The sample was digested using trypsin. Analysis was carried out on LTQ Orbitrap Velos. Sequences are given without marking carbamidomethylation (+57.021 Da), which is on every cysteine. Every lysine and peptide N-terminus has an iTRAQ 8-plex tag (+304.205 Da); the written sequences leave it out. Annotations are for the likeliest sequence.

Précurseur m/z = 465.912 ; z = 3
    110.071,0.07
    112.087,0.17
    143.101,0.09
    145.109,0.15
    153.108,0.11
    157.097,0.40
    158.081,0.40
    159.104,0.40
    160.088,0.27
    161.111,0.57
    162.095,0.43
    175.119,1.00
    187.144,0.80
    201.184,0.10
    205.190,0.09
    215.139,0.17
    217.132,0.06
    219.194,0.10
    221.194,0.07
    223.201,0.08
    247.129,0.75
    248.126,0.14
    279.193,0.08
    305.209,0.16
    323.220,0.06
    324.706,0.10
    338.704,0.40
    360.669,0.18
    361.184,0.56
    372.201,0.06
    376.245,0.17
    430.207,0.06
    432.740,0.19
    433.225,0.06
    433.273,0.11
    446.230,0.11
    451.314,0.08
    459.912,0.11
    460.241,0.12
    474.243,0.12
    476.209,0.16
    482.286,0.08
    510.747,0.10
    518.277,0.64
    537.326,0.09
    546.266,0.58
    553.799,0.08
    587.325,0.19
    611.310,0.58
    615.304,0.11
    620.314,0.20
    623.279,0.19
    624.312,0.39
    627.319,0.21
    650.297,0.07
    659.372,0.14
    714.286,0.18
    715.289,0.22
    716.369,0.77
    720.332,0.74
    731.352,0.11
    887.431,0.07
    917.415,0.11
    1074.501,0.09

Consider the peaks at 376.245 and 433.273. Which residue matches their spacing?
gap=57.028; residue=glycine (G); residue mass=57.021

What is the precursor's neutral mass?
Multiplying (m/z − 1.00728) by 3 gives a neutral mass of 1394.714 Da.

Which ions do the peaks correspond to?
175.119 is y1 +R, 361.184 is y3 +AD, 476.209 is y4 +D, 623.279 is y5 +F, 720.332 is y6 +P, 360.669 is y6++, 510.747 is y9++ +GSR, 376.245 is b1 +A, 433.273 is b2 +G, 338.704 is b4++ +SR, 518.277 is b7++ +PFD, 553.799 is b8++ +A, 611.310 is b9++ +D, 430.207 is y7-NH3++, 659.372 is b4-NH3, 459.912 is precursor-H2O+++, 460.241 is precursor-NH3+++, 112.087 is Imm-R-NH3

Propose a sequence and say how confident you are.
1. AGSRPFDADR 0.99

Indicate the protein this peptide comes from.
Nodulation protein E (KASII, A0A1P8BJW1), residues 288 to 297.

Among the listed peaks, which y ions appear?
y1, y3, y4, y5, y6 and y9.

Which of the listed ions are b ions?
b1, b2, b4, b7, b8 and b9.

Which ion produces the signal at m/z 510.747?
m/z 510.747 is assigned as y9++, that is, the last 9 residues (GSRPFDADR), charge 2+.